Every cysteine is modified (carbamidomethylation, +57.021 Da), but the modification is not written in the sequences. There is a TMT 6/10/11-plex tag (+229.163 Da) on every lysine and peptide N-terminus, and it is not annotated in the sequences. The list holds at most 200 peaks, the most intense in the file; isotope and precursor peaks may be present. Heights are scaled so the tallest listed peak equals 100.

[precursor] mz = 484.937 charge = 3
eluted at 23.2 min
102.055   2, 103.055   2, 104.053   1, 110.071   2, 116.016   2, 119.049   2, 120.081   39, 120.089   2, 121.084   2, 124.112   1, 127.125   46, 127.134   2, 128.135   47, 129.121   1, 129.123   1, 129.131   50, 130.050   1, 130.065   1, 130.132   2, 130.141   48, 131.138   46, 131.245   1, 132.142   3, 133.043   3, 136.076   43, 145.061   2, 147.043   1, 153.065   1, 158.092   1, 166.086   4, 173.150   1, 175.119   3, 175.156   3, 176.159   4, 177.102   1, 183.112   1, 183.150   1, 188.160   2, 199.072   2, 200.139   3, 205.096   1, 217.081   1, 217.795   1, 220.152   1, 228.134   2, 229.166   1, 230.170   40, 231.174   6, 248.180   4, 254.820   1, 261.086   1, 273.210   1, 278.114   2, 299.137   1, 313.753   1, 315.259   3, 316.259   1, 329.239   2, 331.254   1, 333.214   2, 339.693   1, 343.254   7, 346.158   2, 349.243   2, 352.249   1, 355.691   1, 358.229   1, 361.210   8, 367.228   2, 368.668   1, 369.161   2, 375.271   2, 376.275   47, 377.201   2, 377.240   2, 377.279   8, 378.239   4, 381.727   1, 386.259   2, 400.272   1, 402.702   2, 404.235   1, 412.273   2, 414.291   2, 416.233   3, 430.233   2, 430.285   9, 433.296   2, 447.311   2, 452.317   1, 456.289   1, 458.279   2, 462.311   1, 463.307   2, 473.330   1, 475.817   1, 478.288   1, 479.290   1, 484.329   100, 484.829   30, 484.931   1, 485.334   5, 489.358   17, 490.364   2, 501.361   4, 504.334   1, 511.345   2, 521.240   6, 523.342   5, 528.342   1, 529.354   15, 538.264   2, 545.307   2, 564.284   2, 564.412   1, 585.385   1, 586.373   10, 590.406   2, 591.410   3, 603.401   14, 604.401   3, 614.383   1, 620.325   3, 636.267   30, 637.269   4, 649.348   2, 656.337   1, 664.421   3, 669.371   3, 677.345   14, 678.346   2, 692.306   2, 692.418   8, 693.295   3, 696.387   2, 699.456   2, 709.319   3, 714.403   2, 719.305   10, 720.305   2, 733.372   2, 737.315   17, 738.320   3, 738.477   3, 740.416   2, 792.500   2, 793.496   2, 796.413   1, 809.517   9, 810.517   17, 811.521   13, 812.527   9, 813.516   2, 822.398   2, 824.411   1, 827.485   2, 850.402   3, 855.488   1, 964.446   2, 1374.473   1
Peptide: MCDTLNLK
ID confidence: confident
Close rivals: none close
Modified residues: only the fixed ones
Calculated mass: 1451.7882 Da
Explained intensity: 48%
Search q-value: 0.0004
Protein: Signal transducer and activator of transcription (STAT6, A0A8V1A4W2)
Species: Gallus gallus
Annotated peaks:
104.053: imm M
127.125: tag reporter
127.134: tag reporter
128.135: tag reporter
129.131: tag reporter
130.132: tag reporter
130.141: tag reporter
131.138: tag reporter
132.142: tag reporter 13C
133.043: imm C(cam)
230.170: cleaved tag
231.174: cleaved tag 13C
333.214: a1
361.210: b1
376.275: y1
377.279: y1 13C
489.358: y2
490.364: y2 13C
521.240: b2
586.373: y3-NH3
603.401: y3
604.401: y3 13C
636.267: b3
637.269: b3 13C
699.456: y4-NH3
709.319: a4
719.305: b4-H2O
720.305: b4-H2O 13C
737.315: b4
738.320: b4 13C
822.398: a5
850.402: b5
964.446: b6

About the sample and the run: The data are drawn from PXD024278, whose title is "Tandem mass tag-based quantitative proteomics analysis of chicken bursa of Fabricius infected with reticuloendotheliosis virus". The sample was prepared from Gallus gallus. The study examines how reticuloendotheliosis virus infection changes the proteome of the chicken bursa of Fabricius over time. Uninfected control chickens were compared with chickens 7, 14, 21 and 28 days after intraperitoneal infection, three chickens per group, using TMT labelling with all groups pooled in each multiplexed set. Conditions of this sample: strain: specific-pathogen-free chicken; material: bursa of Fabricius; fraction: 5. Protein cleavage by trypsin. Spectra from Q Exactive Plus, fragmentation method HCD.